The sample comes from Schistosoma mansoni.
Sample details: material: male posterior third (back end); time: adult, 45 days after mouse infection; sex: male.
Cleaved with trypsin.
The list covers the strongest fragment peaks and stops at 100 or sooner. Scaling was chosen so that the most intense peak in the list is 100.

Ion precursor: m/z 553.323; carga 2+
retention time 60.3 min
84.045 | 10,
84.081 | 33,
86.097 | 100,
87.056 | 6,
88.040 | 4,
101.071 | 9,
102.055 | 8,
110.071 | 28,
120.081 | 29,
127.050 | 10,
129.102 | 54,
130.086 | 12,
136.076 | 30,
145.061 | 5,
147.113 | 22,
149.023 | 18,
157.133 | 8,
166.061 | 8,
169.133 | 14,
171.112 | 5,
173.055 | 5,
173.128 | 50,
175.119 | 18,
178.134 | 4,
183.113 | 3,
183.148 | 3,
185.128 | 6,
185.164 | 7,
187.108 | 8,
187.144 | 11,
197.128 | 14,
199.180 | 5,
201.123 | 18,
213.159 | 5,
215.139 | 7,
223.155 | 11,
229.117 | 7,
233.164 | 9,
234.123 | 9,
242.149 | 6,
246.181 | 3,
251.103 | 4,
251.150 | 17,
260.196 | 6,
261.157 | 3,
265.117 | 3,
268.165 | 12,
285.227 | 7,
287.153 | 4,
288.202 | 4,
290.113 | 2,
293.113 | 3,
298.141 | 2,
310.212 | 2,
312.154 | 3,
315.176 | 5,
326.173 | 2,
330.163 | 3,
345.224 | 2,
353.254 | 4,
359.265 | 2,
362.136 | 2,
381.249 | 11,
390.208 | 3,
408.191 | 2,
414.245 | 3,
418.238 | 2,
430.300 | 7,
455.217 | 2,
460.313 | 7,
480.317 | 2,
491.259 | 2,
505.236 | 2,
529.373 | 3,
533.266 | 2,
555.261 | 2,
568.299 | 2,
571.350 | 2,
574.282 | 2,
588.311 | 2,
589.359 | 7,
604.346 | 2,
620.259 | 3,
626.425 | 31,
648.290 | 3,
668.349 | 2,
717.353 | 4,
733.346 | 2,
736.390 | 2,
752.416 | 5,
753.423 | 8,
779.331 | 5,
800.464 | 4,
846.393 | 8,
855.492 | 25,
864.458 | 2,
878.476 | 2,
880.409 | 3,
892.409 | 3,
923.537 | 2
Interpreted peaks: 175.12 [y1]; 288.20 [y2]; 855.49 [y7]; 251.15 [b2]; 223.16 [a2]; 326.17 [internal PVE]; 455.22 [internal PVEE]; 568.30 [internal PVEEL]; 84.05 [E-H2O immonium]; 86.10 [L/I immonium]; 102.06 [E immonium]; 110.07 [H immonium]
Potential peptides: {"LHPVEELIR": 0.85}
Monoisotopic mass: 1104.6291 Da
Matched intensity: 25%
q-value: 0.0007
From protein: TBC1 domain family (G4VRQ0)
Position in protein: 258-266
Species: Schistosoma mansoni
Order not fixed by the main ion series: L1-H2, P3-L7